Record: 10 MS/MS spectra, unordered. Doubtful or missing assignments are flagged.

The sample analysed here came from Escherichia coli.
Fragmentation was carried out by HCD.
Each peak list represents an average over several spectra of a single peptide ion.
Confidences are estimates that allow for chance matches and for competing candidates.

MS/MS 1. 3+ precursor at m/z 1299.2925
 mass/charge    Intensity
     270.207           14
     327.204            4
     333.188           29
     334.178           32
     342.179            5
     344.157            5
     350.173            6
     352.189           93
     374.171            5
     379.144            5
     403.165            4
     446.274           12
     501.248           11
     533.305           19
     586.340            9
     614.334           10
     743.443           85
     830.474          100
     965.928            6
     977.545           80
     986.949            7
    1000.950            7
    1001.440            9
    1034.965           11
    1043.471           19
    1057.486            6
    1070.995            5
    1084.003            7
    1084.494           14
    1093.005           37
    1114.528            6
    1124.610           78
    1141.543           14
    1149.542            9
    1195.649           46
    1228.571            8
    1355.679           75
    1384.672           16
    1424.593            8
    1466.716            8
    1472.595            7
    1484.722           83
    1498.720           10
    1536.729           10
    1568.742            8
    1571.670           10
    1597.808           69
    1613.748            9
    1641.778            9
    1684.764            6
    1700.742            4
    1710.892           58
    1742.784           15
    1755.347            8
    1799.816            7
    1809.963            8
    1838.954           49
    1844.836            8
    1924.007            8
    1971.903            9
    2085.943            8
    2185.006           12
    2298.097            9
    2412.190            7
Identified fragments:
- y3, 333.19
- C[Carbamidomethyl]AF internal, 379.14
- LEC[Carbamidomethyl] internal, 403.17
- y4, 446.27
- b6, 501.25
- y5, 533.31
- a7, 586.34
- b7, 614.33
- y7, 743.44
- y8, 830.47
- y9, 977.55
- b21-H2O^2+, 1034.97
- b22-H2O^2+, 1084.49
- y10, 1124.61
- b12, 1141.54
- y11, 1195.65
- b13, 1228.57
- y12, 1355.68
- b15, 1384.67
- y13-H2O, 1466.72
- y13, 1484.72
- b16, 1498.72
- y14, 1597.81
- b17, 1613.75
- y30^2+, 1641.78
- y15, 1710.89
- b18, 1742.78
- y33^2+, 1755.35
- y16, 1809.96
- b20, 1971.90
ID: ALAMGGIFGGEHSGVNDETQN[Deamidated]VLLEC[Carbamidomethyl]AFFSPLSITGR - 0.90 or ALAMGGIFGGEHSGVN[Deamidated]DETQNVLLEC[Carbamidomethyl]AFFSPLSITGR - 0.10
The peaks do not settle the modification site.
Calculated mass: 3894.8557 Da; Share of listed intensity explained: 67%; Organism: Escherichia coli; Residues the ladder does not order: A1-M4, F8-H12, G14-V15, T19-Q20, P31-L32, T35-R37

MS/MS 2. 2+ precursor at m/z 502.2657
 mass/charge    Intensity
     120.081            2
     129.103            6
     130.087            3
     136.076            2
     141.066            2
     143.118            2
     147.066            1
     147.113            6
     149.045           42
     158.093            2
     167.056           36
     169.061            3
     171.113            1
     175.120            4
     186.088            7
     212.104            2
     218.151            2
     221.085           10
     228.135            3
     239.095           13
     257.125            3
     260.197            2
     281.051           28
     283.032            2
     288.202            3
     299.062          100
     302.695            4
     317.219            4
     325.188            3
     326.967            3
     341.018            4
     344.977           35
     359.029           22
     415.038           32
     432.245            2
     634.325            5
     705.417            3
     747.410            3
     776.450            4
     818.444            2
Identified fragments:
- y1-H2O, 129.10
- y1-NH3, 130.09
- y1, 147.11
- a2, 158.09
- b2-NH3, 169.06
- b2, 186.09
- b3, 257.13
- y2, 260.20
- y3, 317.22
- y4, 432.25
- y6, 634.33
- y7, 747.41
- y8, 818.44
ID: ANALMADGLK - 0.90
Calculated mass: 1002.5168 Da; Share of listed intensity explained: 11%; Residues the ladder does not order: A1-N2, M5-A6

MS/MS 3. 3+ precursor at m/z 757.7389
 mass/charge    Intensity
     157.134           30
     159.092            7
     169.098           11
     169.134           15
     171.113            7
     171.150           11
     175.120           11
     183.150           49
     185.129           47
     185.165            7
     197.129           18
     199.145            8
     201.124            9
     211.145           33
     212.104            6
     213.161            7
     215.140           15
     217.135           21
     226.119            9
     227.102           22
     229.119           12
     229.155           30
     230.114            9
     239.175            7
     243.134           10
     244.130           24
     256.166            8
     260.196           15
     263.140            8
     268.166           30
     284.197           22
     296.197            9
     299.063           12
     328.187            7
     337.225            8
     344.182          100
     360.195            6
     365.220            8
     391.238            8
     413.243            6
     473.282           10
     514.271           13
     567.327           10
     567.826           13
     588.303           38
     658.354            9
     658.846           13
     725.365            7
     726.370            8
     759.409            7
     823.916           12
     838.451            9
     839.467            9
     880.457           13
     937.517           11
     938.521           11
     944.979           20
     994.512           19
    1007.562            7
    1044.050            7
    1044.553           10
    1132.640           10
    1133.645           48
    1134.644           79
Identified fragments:
- a2, 157.13
- b2, 185.13
- y2, 260.20
- b3, 284.20
- y3, 391.24
- y12^2+, 658.35
- y12^2+ isotope, 658.85
- y15^2+, 823.92
- y16^2+, 880.46
- y17^2+, 944.98
- y18^2+, 994.51
- y19^2+, 1044.05
- y19^2+ isotope, 1044.55
ID: ALVVEIMAEGMRNPQVAAMLK - 0.90
Calculated mass: 2270.1949 Da; Share of listed intensity explained: 21%; Organism: Escherichia coli; Residues the ladder does not order: A1-L2, M7-E9, G10-A18, L20-K21

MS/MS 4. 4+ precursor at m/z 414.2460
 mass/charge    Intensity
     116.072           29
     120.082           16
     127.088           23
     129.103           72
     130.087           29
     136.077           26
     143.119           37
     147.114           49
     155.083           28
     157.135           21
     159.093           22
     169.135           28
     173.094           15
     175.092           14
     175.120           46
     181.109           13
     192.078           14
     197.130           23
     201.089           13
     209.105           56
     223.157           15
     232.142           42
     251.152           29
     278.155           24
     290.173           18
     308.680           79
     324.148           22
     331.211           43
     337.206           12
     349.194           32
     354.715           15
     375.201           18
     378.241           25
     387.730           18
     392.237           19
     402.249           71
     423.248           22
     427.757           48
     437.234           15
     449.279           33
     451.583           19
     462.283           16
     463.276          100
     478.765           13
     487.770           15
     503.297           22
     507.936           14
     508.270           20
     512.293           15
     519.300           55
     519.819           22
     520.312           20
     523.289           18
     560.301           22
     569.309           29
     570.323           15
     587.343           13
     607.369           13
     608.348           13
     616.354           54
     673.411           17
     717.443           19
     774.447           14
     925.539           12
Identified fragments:
- PG-CO internal, 127.09
- y1-H2O, 129.10
- y1-NH3, 130.09
- y1, 147.11
- PG internal, 155.08
- PV-CO internal, 169.14
- a2, 181.11
- PV internal, 197.13
- b2, 209.11
- LH-CO internal, 223.16
- LH internal, 251.15
- y2, 278.16
- y6^2+, 308.68
- y3, 349.19
- b7^2+, 392.24
- b8^2+, 427.76
- y4, 462.28
- b9^2+, 463.28
- b15^3+, 503.30
- y5, 519.30
- b10^2+, 519.82
- b10^2+ isotope, 520.31
- b5-NH3, 570.32
- b5, 587.34
- y6, 616.35
- b9, 925.54
ID: AHKLHPVAALPGLAMK - 0.99
Calculated mass: 1652.9549 Da; Share of listed intensity explained: 51%; Organism: Escherichia coli; Residues the ladder does not order: A1-H2, K3-H5, P6-V7

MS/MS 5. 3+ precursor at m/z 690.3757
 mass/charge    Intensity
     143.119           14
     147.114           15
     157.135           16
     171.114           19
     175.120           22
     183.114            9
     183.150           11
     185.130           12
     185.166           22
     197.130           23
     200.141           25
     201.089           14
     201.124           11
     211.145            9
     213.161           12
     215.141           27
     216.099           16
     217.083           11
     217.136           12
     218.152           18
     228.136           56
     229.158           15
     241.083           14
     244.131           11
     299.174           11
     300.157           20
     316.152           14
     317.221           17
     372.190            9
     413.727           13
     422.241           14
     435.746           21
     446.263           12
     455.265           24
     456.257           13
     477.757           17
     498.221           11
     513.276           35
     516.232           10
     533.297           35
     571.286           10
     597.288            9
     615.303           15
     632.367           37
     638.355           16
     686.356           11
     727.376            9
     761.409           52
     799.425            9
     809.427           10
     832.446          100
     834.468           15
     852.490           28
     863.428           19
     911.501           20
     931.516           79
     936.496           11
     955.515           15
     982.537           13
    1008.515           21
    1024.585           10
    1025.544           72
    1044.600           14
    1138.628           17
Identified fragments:
- VA-CO internal, 143.12
- y1, 147.11
- AI-CO internal, 157.14
- VA internal, 171.11
- AI internal, 185.13
- IV-CO internal, 185.17
- y2-H2O, 200.14
- AE internal, 201.09
- y2-NH3, 201.12
- IV internal, 213.16
- SE internal, 217.08
- y2, 218.15
- DK internal, 244.13
- VAE internal, 300.16
- EVS internal, 316.15
- y3, 317.22
- QDK internal, 372.19
- b7^2+, 413.73
- y4, 446.26
- b8^2+, 477.76
- b9^2+, 513.28
- y5, 533.30
- y6, 632.37
- y7, 761.41
- y15-NH3^2+, 799.43
- y8, 832.45
- y9, 931.52
- b8-H2O, 936.50
- b9-NH3, 1008.52
- b9, 1025.54
- y10, 1044.60
- b10, 1138.63
ID: [Acetyl]-ALN[Deamidated]LQDKQAIVAEVSEVAK - 0.65 or ALN[Deamidated]LQDK[Acetyl]QAIVAEVSEVAK - 0.30
The peaks do not settle the modification site.
Organism: Escherichia coli

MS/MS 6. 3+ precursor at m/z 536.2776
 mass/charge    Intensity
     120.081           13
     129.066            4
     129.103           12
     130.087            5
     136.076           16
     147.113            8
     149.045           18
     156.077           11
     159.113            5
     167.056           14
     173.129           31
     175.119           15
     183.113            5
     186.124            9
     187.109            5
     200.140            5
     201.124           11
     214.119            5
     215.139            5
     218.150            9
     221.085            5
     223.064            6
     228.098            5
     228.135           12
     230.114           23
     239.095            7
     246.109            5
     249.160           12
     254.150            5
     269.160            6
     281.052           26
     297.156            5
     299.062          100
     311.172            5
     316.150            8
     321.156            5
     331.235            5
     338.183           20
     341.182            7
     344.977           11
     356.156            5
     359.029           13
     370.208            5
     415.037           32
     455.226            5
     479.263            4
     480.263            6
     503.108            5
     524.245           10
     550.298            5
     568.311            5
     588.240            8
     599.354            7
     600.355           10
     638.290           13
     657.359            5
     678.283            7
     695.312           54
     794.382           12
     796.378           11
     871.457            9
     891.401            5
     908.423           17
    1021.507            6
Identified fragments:
- b2, 129.07
- imm(Y), 136.08
- y1, 175.12
- a3, 200.14
- SAS-H2O internal, 228.10
- b3, 228.14
- SAS internal, 246.11
- b4-H2O, 297.16
- y2-NH3, 321.16
- y2, 338.18
- b6-H2O, 455.23
- y4, 524.25
- b7-H2O, 568.31
- y5, 638.29
- y6-NH3, 678.28
- y6, 695.31
- y7, 794.38
- y8-NH3, 891.40
- y8, 908.42
- y9, 1021.51
ID: AGVSASIINVGNGEYR - 0.99
Calculated mass: 1605.8111 Da; Share of listed intensity explained: 30%; Organism: Escherichia coli; Residues the ladder does not order: A1-G2, S4-I7, G13-E14

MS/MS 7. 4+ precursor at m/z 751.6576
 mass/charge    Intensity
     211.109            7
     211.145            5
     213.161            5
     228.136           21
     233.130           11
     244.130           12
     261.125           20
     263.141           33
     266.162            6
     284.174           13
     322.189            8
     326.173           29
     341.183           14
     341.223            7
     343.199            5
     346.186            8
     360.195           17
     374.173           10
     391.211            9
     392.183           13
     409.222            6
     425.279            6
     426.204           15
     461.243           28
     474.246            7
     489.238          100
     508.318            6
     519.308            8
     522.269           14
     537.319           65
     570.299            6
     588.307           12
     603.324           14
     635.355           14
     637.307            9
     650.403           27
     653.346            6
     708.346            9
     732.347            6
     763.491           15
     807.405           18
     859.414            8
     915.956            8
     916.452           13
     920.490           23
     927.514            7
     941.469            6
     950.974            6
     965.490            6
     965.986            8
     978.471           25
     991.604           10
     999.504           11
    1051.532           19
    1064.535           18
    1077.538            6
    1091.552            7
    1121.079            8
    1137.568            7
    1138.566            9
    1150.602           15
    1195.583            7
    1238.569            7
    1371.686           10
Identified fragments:
- y2-H2O, 266.16
- y2, 284.17
- b3, 322.19
- PGVH internal, 391.21
- b5, 522.27
- y5, 537.32
- b6, 635.36
- y6, 650.40
- y7, 763.49
- b8, 807.41
- b9, 920.49
- y18^2+, 927.51
- b19-H2O^2+, 941.47
- y9, 991.60
- b10, 1051.53
- b21^2+, 1064.54
- b22^2+, 1121.08
- b11, 1150.60
ID: ALHEAIGDIMVPVHTGNGSIDLIIPGVHK - 0.90
Calculated mass: 3002.6012 Da; Share of listed intensity explained: 33%; Residues the ladder does not order: A1-H3, E4-A5, G7-D8, P12-I20, P25-V27, H28-K29

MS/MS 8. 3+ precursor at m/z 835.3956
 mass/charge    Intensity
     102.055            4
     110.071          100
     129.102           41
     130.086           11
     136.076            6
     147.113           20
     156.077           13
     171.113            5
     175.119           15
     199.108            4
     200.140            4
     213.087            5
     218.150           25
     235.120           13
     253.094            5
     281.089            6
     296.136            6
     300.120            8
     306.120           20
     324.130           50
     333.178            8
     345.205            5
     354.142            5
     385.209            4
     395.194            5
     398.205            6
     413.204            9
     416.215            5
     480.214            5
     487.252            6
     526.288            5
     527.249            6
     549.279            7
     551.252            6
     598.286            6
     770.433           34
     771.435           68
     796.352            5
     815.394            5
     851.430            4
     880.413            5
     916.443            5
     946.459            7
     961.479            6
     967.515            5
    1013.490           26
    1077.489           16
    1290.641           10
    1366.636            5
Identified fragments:
- imm(E), 102.06
- imm(H), 110.07
- y1-H2O, 129.10
- y1-NH3, 130.09
- y1, 147.11
- PT-CO internal, 171.11
- PT internal, 199.11
- y2-H2O, 200.14
- PD internal, 213.09
- y2, 218.15
- HP internal, 235.12
- DH internal, 253.09
- a3, 296.14
- PDS internal, 300.12
- b3-H2O, 306.12
- b3, 324.13
- y3, 333.18
- SEH internal, 354.14
- PTAQ internal, 398.21
- PDSL internal, 413.20
- y4-CH4SO, 416.22
- y4, 480.21
- y5-CH4SO, 487.25
- PDSLI internal, 526.29
- PTAQE internal, 527.25
- b5, 549.28
- y5, 551.25
- PTAQEA internal, 598.29
- y8-CH4SO, 815.39
- y9-CH4SO, 916.44
- b9, 961.48
- y10-CH4SO, 1013.49
- y10, 1077.49
- b12, 1290.64
- y13-CH4SO, 1366.64
ID: ADHPKPDSLISEHPTAQEAM[Oxidation]DAK - 0.90
Calculated mass: 2503.1649 Da; Share of listed intensity explained: 72%; Organism: Escherichia coli; Residues the ladder does not order: A1-H3, P4-K5, P6-L9, I10-E12, P14-E18

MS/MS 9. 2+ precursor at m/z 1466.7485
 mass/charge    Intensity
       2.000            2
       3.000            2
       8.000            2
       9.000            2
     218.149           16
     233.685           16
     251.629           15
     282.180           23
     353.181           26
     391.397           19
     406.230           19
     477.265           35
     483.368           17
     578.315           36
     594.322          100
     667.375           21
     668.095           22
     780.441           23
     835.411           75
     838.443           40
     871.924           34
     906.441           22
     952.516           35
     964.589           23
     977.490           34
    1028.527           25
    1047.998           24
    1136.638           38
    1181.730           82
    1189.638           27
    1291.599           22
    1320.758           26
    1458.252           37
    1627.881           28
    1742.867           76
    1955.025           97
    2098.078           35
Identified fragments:
- y2, 218.15
- y4, 406.23
- y5, 477.27
- y6, 578.32
- y9, 835.41
- y10, 906.44
- y11, 977.49
- y13, 1189.64
- p-NH3^2+, 1458.25
- b21, 2098.08
ID: AGYSLVVADRN[Deamidated]PEAIADVIAAGAETASTAK - 0.70 or AGYSLVVADR[Deamidated]NPEAIADVIAAGAETASTAK - 0.20
The peaks do not settle the modification site.
Organism: Escherichia coli

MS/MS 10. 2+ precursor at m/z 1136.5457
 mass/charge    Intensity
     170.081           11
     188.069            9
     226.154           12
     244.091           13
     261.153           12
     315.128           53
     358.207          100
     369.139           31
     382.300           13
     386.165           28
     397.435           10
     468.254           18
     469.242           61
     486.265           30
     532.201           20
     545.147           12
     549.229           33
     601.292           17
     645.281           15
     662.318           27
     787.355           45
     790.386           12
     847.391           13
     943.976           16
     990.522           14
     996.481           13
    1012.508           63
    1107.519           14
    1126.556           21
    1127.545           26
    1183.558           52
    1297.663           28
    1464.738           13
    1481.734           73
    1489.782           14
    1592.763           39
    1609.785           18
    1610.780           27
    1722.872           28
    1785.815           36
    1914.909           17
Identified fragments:
- PK internal, 226.15
- NE internal, 244.09
- y2, 261.15
- b3, 315.13
- y3, 358.21
- b4-NH3, 369.14
- b4, 386.17
- y4-H2O, 468.25
- y4-NH3, 469.24
- y4, 486.27
- b5-NH3, 532.20
- b5, 549.23
- y5, 601.29
- b6-NH3, 645.28
- b6, 662.32
- y7, 787.36
- b7, 790.39
- b8, 847.39
- y17^2+, 943.98
- y9, 1012.51
- y10, 1127.55
- y12, 1297.66
- y14-H2O, 1464.74
- y15-H2O, 1592.76
- y15, 1610.78
- b18, 1914.91
ID: ANEAYLQGQLGN[Deamidated]PKGEDQPNK - 0.75 or ANEAYLQ[Deamidated]GQLGNPKGEDQPNK - 0.20
The peaks do not settle the modification site.
Organism: Escherichia coli